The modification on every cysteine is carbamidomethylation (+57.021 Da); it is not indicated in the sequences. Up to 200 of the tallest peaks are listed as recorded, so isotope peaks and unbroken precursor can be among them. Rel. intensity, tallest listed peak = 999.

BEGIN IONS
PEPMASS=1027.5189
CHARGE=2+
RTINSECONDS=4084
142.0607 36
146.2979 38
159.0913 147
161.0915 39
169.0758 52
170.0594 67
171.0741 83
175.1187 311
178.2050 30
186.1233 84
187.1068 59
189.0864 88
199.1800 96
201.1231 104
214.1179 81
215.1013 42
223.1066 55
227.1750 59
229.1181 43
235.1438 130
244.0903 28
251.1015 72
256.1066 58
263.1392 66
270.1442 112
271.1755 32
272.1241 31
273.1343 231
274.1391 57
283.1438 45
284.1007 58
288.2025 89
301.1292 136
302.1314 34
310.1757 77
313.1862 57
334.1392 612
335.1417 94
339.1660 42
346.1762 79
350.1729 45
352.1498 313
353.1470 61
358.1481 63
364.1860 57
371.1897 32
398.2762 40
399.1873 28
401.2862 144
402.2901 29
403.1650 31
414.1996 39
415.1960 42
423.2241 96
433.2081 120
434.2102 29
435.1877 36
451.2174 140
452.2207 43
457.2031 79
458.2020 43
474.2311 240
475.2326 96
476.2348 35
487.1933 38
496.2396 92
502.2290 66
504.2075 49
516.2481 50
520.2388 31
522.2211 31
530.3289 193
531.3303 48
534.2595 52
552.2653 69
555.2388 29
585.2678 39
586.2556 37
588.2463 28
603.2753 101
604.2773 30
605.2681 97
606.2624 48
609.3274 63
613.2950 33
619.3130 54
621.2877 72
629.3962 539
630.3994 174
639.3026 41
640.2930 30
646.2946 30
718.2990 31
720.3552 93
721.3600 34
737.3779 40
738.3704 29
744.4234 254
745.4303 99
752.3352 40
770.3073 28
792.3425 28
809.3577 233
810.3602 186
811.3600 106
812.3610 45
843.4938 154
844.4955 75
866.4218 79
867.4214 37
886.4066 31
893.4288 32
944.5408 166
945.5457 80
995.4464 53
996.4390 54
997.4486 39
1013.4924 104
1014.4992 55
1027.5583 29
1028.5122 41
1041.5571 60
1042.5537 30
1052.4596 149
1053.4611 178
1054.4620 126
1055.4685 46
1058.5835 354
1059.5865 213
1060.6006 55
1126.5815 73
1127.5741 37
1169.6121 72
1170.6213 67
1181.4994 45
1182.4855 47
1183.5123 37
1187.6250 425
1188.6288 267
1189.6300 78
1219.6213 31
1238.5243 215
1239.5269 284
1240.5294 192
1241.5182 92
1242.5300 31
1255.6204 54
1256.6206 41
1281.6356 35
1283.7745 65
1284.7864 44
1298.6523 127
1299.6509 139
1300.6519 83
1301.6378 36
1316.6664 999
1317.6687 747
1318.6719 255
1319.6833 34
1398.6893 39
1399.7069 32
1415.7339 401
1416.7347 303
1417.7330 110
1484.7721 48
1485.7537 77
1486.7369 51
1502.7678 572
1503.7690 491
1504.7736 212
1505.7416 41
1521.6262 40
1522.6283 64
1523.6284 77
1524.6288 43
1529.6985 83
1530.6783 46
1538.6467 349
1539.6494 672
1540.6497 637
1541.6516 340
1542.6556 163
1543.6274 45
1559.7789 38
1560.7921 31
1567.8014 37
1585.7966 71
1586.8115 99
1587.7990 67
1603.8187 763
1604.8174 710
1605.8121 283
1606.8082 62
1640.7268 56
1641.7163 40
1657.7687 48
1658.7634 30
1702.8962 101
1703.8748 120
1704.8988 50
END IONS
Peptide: TSYVTSVEENTVDVEILR
Est. probability: 0.99
PTMs: none
Calculated monoisotopic mass: 2053.0215 Da
Precursor error: +0.8 ppm
Intensity explained: 58%
Bonds covered: 16 of 17
Source protein: Desmocollin-2 (DSC2, Q02487)
Matched peaks: 161.0915 = a2 | 171.0741 = b2-H2O | 175.1187 = y1 | 187.1068 = int. SV | 189.0864 = b2 | 199.1800 = int. IL-CO | 201.1231 = int. VT | 215.1013 = int. VD | 223.1066 = int. SY-CO | 227.1750 = int. IL | 229.1181 = int. VE | 235.1438 = int. YV-CO | 244.0903 = int. EN | 251.1015 = int. SY | 263.1392 = int. YV | 271.1755 = y2-NH3 | 288.2025 = y2 | 334.1392 = b3-H2O | 335.1417 = b3-H2O 13C | 346.1762 = int. YVT-H2O | 350.1729 = int. SYV | 352.1498 = b3 | 364.1860 = int. YVT | 401.2862 = y3 | 402.2901 = y3 13C | 423.2241 = a4 | 433.2081 = b4-H2O | 434.2102 = b4-H2O 13C | 451.2174 = b4 | 452.2207 = b4 13C | 530.3289 = y4 | 531.3303 = y4 13C | 534.2595 = b5-H2O | 552.2653 = b5 | 621.2877 = b6-H2O | 629.3962 = y5 | 630.3994 = y5 13C | 639.3026 = b6 | 720.3552 = b7-H2O | 721.3600 = b7-H2O 13C | 738.3704 = b7 | 744.4234 = y6 | 745.4303 = y6 13C | 843.4938 = y7 | 844.4955 = y7 13C | 944.5408 = y8 | 945.5457 = y8 13C | 1041.5571 = y9-NH3 | 1042.5537 = y9-NH3 13C | 1058.5835 = y9 | 1059.5865 = y9 13C | 1169.6121 = y10-H2O | 1170.6213 = y10-H2O 13C | 1187.6250 = y10 | 1188.6288 = y10 13C | 1189.6300 = y10 13C2 | 1298.6523 = y11-H2O | 1299.6509 = y11-NH3 | 1300.6519 = y11-NH3 13C | 1316.6664 = y11 | 1317.6687 = y11 13C | 1318.6719 = y11 13C2 | 1319.6833 = y11 13C3 | 1415.7339 = y12 | 1416.7347 = y12 13C | 1417.7330 = y12 13C2 | 1485.7537 = y13-NH3 | 1502.7678 = y13 | 1503.7690 = y13 13C | 1504.7736 = y13 13C2 | 1585.7966 = y14-H2O | 1586.8115 = y14-H2O 13C | 1603.8187 = y14 | 1604.8174 = y14 13C | 1605.8121 = y14 13C2 | 1606.8082 = y14 13C3 | 1702.8962 = y15

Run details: Sample species: Homo sapiens. Sample conditions: material: saliva. The proteins had been digested by trypsin. Run on Q Exactive, fragmented with HCD.